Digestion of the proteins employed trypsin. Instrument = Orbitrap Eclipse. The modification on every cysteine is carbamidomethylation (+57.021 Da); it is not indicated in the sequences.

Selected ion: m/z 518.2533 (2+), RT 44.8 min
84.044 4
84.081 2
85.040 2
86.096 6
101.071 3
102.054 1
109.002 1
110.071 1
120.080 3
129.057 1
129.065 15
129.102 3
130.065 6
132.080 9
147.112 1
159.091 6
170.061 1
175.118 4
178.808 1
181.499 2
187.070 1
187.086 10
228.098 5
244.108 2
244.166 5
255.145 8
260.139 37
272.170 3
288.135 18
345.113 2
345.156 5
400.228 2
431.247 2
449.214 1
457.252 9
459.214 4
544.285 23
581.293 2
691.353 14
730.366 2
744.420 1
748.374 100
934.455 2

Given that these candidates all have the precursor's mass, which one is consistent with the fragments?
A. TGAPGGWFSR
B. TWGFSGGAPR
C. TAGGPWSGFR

Choose B, TWGFSGGAPR.

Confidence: firm
Peak annotations: 748.374 y(8); 260.139 a(2); 544.285 y(6); 288.135 b(2); 129.065 internal GA; 691.353 y(7); 457.252 y(5); 255.145 y(2)-NH3; 159.091 W immonium; 345.156 b(3); 459.214 y(9)-NH3(2+); 175.118 y(1); 120.080 F immonium; 272.170 y(2); 101.071 internal GA-CO; 934.455 y(9); 244.108 internal WG; 400.228 y(4); 730.366 y(8)-H2O